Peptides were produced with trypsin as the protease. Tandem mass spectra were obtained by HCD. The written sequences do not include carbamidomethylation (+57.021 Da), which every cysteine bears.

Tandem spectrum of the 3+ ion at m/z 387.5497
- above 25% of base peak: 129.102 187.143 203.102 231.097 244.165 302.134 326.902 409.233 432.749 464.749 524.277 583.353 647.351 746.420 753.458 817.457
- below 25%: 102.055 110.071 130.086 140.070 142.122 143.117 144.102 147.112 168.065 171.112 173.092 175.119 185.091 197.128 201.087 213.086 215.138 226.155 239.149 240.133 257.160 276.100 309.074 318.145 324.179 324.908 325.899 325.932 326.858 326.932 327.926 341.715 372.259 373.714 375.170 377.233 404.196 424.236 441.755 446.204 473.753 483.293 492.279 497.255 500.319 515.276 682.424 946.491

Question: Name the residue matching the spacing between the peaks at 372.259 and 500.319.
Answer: A difference of 128.060 is observed; it matches glutamine (Q), residue mass 128.059.

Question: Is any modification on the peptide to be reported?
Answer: Yes: oxidation on M6.

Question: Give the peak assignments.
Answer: y1 = 147.112; y2 = 244.165; y3 = 372.259; y4 = 500.319; y5 = 647.351; y5++ = 324.179; y6 = 746.420; y6++ = 373.714; y7 = 817.457; y7++ = 409.233; y8 = 946.491; y8++ = 473.753; y9++ = 524.277; b2 = 215.138; y1-H2O = 129.102; y1-NH3 = 130.086; y2-H2O = 226.155; y4-NH3 = 483.293; y5-CH4SO = 583.353; y6-CH4SO = 682.424; y6-CH4SO++ = 341.715; y7-CH4SO = 753.458; y7-CH4SO++ = 377.233; y8-CH4SO++ = 441.755; y8-H2O++ = 464.749; y9-CH4SO++ = 492.279; y9-H2O++ = 515.276; b2-H2O = 197.128; a2 = 187.143; int(AV-CO) = 143.117; int(AV) = 171.112; int(EA-CO) = 173.092; int(EA) = 201.087; int(TE-CO) = 203.102; int(TE-H2O) = 213.086; int(TE) = 231.097; int(QK) = 257.160; int(M(ox)Q) = 276.100; int(TEA) = 302.134; int(AVM(ox)) = 318.145; int(VM(ox)Q) = 375.170; int(M(ox)QK) = 404.196; int(AVM(ox)Q) = 446.204; imm(E) = 102.055

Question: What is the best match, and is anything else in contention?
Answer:
1. ITEAVM(ox)QKPK (confidence 0.99)

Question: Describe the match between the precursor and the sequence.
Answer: Computed m/z 387.5496, giving +0.2 ppm error.

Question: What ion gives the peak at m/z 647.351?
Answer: The peak at m/z 647.351 belongs to y5, i.e. the last 5 residues (MQKPK), charge 1+.

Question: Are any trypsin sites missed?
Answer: Zero.